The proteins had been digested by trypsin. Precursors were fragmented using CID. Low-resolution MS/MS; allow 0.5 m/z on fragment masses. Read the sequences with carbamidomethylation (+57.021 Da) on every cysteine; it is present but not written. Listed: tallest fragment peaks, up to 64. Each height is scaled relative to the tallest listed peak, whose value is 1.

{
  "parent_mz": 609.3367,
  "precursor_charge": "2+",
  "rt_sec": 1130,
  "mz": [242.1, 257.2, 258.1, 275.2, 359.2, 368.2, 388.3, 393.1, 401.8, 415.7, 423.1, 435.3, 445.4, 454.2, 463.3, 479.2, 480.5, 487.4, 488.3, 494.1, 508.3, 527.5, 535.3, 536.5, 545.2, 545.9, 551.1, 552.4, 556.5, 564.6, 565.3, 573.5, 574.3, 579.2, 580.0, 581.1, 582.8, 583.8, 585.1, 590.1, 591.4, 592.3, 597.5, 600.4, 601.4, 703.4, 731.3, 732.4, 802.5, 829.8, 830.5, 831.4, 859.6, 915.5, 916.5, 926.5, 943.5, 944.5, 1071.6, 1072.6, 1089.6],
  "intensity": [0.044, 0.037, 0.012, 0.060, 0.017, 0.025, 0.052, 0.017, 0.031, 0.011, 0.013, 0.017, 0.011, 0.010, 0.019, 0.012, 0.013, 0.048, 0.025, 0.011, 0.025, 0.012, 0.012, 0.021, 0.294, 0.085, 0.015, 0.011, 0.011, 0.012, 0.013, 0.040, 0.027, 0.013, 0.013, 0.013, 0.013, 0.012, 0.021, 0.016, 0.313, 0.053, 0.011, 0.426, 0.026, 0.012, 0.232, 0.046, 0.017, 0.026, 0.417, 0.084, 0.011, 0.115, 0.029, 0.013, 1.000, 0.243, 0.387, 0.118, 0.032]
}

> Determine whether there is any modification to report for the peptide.
The answer is no.

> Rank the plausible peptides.
1. AMRENEVIKK (prob. 0.99)

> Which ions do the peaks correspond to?
ion	m/z
y2-H2O	257.2
y2	275.2
y3	388.3
y4	487.4
y8++	508.3
b9++	536.5
precursor-H2O++	600.4
b6	731.3
b6 iso1	732.4
b7	830.5
b7 iso1	831.4
a8	915.5
b8	943.5
b8 iso1	944.5
b9	1071.6
b9 iso1	1072.6

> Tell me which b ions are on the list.
b6, b7, b8 and b9.